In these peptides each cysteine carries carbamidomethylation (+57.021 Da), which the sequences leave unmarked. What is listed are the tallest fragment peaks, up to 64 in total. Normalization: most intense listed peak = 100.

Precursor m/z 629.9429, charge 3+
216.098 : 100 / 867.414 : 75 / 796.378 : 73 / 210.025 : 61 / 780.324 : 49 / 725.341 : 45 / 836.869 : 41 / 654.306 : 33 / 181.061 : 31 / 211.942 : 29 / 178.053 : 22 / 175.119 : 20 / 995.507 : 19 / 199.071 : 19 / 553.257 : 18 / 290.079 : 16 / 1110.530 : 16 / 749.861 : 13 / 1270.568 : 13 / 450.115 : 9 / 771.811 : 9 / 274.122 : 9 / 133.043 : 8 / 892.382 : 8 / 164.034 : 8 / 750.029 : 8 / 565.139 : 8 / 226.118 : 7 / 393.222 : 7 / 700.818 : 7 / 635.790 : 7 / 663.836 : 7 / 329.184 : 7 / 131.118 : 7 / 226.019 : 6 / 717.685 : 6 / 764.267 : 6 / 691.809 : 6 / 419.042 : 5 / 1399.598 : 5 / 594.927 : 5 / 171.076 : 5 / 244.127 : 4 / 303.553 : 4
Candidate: SQLCECDKAAATCFAR (prob. 99%)
PTMs: only the fixed ones
Chemical formula: C75H122N24O27S3
Error: -0.2 ppm
Bonds covered: 13 of 15
Protein match: Phospholipase A2, membrane associated (PLA2G2A, P14555)
Protein positions: 105-120
Protein's organism: Homo sapiens
Assignments:
  133.04 imm C(cam)
  175.12 y1
  199.07 b2-NH3
  216.10 b2
  274.12 int LC
  290.08 int CE
  329.18 b3
  393.22 y3
  450.12 int CEC
  553.26 y4
  565.14 int CECD
  635.79 y11++
  654.31 y5
  725.34 y6
  771.81 y13-NH3++
  780.32 y13++
  796.38 y7
  836.87 y14++
  867.41 y8
  892.38 y15-NH3++
  995.51 y9
  1110.53 y10
  1270.57 y11
  1399.60 y12

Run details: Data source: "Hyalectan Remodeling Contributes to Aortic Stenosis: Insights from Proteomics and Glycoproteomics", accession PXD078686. Biological source: Homo sapiens. Recorded for this sample: material: aortic valve leaflet; extract: 4 M guanidine hydrochloride extract (core matrisome), deglycosylated. Peptides were produced with trypsin as the protease. Spectra from Q Exactive HF, fragmentation method HCD.